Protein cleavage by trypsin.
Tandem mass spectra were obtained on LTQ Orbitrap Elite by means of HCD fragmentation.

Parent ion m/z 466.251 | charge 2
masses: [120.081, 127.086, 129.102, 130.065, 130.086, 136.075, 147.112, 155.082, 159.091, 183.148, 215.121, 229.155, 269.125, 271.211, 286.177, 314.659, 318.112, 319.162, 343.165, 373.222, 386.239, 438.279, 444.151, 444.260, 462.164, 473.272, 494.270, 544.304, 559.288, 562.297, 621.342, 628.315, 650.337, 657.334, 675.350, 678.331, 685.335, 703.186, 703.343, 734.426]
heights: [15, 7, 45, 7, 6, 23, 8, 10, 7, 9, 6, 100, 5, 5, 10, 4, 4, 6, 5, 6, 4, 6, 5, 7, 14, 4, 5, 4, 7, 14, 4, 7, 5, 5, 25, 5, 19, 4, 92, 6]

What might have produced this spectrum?
KIMADSGPI [99%]

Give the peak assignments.
229.155 = y_2, 286.177 = y_3, 373.222 = b_3, 444.260 = b_4, 559.288 = b_5, 703.343 = b_7, 628.315 = b_6-H2O, 314.659 = b_6-H2O^2, 685.335 = b_7-H2O, 343.165 = b_7-H2O^2, 675.350 = a_7, 127.086 = GP-CO internal, 155.082 = GP internal, 318.112 = MAD internal

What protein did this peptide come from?
Thrombospondin-1 (THBS1, P07996), residues 1130 to 1138.